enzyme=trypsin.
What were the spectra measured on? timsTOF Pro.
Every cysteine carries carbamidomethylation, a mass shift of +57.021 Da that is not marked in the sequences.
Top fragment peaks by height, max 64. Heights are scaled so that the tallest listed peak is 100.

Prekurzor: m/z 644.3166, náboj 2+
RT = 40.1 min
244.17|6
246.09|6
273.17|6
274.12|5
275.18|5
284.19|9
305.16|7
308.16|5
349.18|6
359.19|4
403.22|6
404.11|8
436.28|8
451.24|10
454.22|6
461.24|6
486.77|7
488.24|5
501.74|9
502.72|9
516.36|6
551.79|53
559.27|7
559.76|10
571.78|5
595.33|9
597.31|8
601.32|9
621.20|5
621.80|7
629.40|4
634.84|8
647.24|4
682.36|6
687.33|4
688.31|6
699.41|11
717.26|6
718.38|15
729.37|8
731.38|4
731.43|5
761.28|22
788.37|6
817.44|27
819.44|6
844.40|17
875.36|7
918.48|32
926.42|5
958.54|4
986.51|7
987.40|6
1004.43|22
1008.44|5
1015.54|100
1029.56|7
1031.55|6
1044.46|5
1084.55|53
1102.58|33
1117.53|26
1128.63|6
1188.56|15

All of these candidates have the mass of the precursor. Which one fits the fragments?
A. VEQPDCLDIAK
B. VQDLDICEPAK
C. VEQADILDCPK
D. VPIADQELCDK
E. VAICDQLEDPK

Answer: E

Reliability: secure, 99%
Peak identities:
mz,ion
244.17,y2
359.19,y3
488.24,y4
502.72,y8++
559.27,y9++
601.32,y5
729.37,y6
844.40,y7
987.40,y8-NH3
1004.43,y8
1044.46,b9
1117.53,y9
1188.56,y10
Probably mixed in: AISPTVDSIAGQK/2 at m/z 643.85, with y7 718.38, y8 817.44, y10 1015.54, y11 1102.58